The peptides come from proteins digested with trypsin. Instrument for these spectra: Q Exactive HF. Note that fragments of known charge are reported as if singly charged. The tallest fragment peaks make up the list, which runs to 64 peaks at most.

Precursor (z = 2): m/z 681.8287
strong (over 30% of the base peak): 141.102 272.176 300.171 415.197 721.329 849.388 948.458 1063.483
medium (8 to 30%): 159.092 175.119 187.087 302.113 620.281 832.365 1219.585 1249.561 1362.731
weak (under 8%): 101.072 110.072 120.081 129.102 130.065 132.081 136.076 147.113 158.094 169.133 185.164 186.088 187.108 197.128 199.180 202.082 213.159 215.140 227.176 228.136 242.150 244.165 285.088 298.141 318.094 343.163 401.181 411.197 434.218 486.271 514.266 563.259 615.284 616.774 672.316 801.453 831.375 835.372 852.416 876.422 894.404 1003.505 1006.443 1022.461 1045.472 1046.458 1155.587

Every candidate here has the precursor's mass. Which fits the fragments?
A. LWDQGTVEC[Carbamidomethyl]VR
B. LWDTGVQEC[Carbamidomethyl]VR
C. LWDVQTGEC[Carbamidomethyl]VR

It's C: LWDVQTGEC[Carbamidomethyl]VR. A count of matched b and y ions gives 8 for A, 8 for B and 12 for C.

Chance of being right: 0.99
Peak assignments: 101.072: Imm-Q | 158.094: y1-NH3 | 159.092: Imm-W | 175.119: y1 | 228.136: internal-VQ | 272.176: a2 | 300.171: b2 | 302.113: internal-WD | 343.163: internal-DVQ | 401.181: internal-WDV | 415.197: b3 | 434.218: y3 | 486.271: a4 | 514.266: b4 | 563.259: y4 | 616.774: y10-NH3++ | 620.281: y5 | 721.329: y6 | 831.375: y7-H2O | 832.365: y7-NH3 | 849.388: y7 | 948.458: y8 | 1045.472: y9-H2O | 1046.458: y9-NH3 | 1063.483: y9 | 1249.561: y10